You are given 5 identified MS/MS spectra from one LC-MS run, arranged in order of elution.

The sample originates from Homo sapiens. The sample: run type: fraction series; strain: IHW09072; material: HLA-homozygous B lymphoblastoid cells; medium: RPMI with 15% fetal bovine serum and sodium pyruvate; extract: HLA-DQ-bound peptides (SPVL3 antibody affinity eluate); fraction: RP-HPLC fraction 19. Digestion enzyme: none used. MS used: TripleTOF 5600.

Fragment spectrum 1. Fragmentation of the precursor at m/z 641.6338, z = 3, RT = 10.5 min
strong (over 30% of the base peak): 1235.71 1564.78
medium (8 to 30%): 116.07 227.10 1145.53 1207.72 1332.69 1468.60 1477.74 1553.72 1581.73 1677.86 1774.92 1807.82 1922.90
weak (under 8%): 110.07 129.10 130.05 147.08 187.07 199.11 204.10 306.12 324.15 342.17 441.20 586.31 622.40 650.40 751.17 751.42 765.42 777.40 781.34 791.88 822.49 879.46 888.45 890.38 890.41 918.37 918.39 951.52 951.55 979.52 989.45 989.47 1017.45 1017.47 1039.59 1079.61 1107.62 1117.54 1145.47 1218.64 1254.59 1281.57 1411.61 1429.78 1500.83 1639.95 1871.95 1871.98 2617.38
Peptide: EQRYTCHVQHEGLPEP [high]
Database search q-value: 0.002
Peak identities:
* 1807.82 = b15
* 1581.73 = b13
* 1468.60 = b12
* 1922.90 = precursor
* 1553.72 = a13
* 116.07 = y1
* 227.10 = y2-H2O
* 1145.53 = b9
* 1411.61 = b11
* 1017.45 = b8
* 888.45 = y8-H2O
* 918.39 = b7
* 342.17 = y3
* 110.07 = immonium H
* 324.15 = y3-H2O
* 1117.54 = a9
* 781.34 = b6
* 989.47 = a8
* 441.20 = int(TCHV)

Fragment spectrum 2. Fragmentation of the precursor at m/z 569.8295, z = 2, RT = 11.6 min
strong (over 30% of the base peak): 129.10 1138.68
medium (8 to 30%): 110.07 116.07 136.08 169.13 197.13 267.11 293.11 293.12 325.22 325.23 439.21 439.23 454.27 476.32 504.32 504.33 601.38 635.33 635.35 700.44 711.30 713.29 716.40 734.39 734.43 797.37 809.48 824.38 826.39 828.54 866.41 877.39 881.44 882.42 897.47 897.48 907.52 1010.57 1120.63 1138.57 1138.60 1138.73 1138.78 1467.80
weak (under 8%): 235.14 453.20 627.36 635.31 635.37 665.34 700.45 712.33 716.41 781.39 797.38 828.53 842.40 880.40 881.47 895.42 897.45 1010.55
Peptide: KLYVPVKEY [high]
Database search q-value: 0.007; Protein match: KH domain-containing RNA-binding protein QKI (QKI, Q96PU8); Species: Homo sapiens
Peak identities:
* 635.33 = y5
* 700.44 = b6
* 897.47 = y7
* 476.32 = a4
* 293.12 = y2-H2O
* 601.38 = b5
* 716.40 = y6-H2O
* 504.32 = b4
* 828.53 = b7
* 1010.55 = y8

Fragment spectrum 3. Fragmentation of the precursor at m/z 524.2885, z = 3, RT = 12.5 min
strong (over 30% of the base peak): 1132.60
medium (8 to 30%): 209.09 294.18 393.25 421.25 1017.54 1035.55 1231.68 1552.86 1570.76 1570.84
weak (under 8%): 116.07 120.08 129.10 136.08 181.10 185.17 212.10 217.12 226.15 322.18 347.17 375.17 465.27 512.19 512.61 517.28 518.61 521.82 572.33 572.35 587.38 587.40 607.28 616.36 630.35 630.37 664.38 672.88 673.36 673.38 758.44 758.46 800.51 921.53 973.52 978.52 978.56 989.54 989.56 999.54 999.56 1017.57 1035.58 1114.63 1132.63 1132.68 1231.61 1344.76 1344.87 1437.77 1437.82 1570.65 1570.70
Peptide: EPIVPGGYKIRGSTP [high]
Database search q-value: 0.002; Protein match: Complement receptor type 2 (CR2, P20023); Species: Homo sapiens
Peak identities:
* 1132.60 = y11
* 1035.55 = y10
* 1231.68 = y12
* 209.09 = b2-H2O
* 1017.54 = y10-H2O
* 421.25 = b4-H2O
* 1344.76 = y13
* 116.07 = y1
* 616.36 = y12²⁺
* 322.18 = b3-H2O
* 630.35 = y6
* 1114.63 = y11-H2O
* 758.46 = y7
* 212.10 = int(PGG)
* 673.38 = y13²⁺ M+1
* 672.88 = y13²⁺
* 978.52 = y9
* 517.28 = y5
* 375.17 = int(PGGY)
* 136.08 = immonium Y
* 1437.77 = b14-H2O
* 217.12 = y2
* 664.38 = y13-NH3²⁺
* 518.61 = precursor-NH3³⁺
* 921.53 = y8

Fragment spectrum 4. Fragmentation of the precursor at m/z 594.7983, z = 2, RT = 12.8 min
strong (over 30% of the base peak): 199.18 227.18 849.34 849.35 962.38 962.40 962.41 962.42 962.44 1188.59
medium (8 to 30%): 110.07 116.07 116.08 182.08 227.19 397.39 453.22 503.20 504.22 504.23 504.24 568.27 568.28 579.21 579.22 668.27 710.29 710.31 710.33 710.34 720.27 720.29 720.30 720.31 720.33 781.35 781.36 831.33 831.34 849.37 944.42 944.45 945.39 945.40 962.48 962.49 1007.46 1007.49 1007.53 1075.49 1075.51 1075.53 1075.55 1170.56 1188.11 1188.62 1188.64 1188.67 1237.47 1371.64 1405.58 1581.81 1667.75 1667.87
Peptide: IIIETDHNAY [high]
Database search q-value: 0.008; Protein match: Splicing factor 3B subunit 3 (SF3B3, Q15393); Species: Homo sapiens
Peak identities:
* 199.18 = a2
* 962.42 = y8
* 227.18 = b2
* 1188.59 = precursor
* 849.34 = y7
* 1075.51 = y9
* 504.22 = y4
* 720.30 = y6
* 110.07 = immonium H
* 1007.53 = b9
* 944.42 = y8-H2O
* 182.08 = y1
* 945.39 = y8-NH3
* 831.33 = y7-H2O
* 504.24 = b9²⁺

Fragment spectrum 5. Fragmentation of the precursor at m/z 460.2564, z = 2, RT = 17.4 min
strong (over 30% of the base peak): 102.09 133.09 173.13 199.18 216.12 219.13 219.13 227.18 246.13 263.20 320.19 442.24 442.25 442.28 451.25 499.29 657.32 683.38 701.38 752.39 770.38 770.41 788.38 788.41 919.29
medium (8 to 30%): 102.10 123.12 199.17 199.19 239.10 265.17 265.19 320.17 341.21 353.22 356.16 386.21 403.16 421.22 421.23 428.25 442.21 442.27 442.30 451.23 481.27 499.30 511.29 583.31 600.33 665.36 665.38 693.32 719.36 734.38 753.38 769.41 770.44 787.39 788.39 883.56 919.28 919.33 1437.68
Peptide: LLNSATTSL [fairly high]
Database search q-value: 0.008; Protein match: T-complex protein 1 subunit delta (CCT4, P50991); Species: Homo sapiens
Peak identities:
* 219.13 = y2
* 770.41 = b8-H2O
* 199.18 = a2
* 683.38 = b7-H2O
* 788.41 = b8
* 451.25 = precursor-H2O²⁺
* 499.29 = b5
* 701.38 = b7
* 227.18 = b2
* 421.23 = y4
* 600.33 = b6
* 341.21 = b3
* 320.17 = y3
* 481.27 = b5-H2O
* 693.32 = y7
* 583.31 = b6-NH3
* 428.25 = b4